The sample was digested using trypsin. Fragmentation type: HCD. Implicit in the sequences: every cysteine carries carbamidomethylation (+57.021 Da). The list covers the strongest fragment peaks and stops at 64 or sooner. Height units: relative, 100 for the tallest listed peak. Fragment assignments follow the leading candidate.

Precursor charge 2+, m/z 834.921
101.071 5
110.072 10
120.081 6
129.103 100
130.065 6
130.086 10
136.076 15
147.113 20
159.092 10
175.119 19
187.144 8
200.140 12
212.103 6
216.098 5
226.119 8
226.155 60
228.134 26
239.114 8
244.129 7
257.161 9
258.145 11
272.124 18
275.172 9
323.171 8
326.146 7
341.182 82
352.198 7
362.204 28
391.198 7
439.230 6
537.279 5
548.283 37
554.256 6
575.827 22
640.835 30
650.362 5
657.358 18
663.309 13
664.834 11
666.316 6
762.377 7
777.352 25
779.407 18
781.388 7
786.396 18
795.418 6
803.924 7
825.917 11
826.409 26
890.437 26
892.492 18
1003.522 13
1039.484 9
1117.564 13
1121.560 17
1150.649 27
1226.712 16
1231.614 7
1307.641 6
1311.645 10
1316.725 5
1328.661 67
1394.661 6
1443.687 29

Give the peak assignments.
147.11 is y1 | 275.17 is y2 | 362.20 is y3 | 548.28 is y4 | 663.31 is y5 | 777.35 is y6 | 890.44 is y7 | 1003.52 is y8 | 1117.56 is y9 | 1231.61 is y10 | 1328.66 is y11 | 664.83 is y11(2+) | 1443.69 is y12 | 786.40 is y13(2+) | 226.16 is b2 | 341.18 is b3 | 666.32 is b6 | 779.41 is b7 | 892.49 is b8 | 1121.56 is b10 | 1307.64 is b11 | 1394.66 is b12 | 129.10 is y1-18 | 130.09 is y1-17 | 257.16 is y2-18 | 258.15 is y2-17 | 1311.65 is y11-17 | 323.17 is b3-18 | 762.38 is b7-17 | 825.92 is p-18(2+) | 826.41 is p-17(2+) | 200.14 is internal NL-28 | 212.10 is internal PN | 216.10 is internal SQ | 228.13 is internal NL | 244.13 is internal KD | 326.15 is internal PNN | 439.23 is internal PNNL | 101.07 is imm Q | 159.09 is imm W

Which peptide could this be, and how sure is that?
PKDPNNLLNDWSQK
Probability correct: 99%

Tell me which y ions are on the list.
y1, y2, y3, y4, y5, y6, y7, y8, y9, y10, y11, y12 and y13.

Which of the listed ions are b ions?
b2, b3, b6, b7, b8, b10, b11 and b12.

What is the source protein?
26S proteasome non-ATPase regulatory subunit 12 (PSMD12, O00232), residues 418 to 431.

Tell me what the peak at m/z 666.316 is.
m/z: 666.316 | Ion: b6 | Description: the first 6 residues (PKDPNN), charge 1+